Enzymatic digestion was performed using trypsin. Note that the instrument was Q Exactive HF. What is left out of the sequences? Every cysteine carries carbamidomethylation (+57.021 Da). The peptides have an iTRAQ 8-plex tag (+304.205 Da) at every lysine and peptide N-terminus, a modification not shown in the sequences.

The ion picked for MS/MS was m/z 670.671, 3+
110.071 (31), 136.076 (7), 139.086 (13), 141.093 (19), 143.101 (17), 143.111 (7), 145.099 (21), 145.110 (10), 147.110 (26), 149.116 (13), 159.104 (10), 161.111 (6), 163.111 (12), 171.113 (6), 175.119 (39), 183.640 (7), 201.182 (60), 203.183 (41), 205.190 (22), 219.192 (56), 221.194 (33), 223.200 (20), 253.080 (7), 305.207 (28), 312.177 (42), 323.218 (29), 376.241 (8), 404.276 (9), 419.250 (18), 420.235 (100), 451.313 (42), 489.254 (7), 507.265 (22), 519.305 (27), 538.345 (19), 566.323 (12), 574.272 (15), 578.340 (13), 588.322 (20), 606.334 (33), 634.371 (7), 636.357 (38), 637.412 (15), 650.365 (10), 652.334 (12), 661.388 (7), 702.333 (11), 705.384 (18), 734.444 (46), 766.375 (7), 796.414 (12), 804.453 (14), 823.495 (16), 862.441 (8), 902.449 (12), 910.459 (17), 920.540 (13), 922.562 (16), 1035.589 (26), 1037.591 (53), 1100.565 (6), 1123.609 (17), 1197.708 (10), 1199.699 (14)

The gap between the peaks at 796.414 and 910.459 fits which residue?
The separation is 114.045, consistent with asparagine (N) at residue mass 114.043.

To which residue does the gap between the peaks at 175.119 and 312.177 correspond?
Delta = 137.058; match: histidine (H) (residue mass 137.059).

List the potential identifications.
NFTENPTTVQFDHR
Confidence: secure

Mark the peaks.
| m/z | ion |
|---|---|
| 175.119 | y1 |
| 312.177 | y2 |
| 574.272 | y4 |
| 702.333 | y5 |
| 902.449 | y7 |
| 419.250 | b1 |
| 566.323 | b2 |
| 796.414 | b4 |
| 910.459 | b5 |
| 110.071 | imm(H) |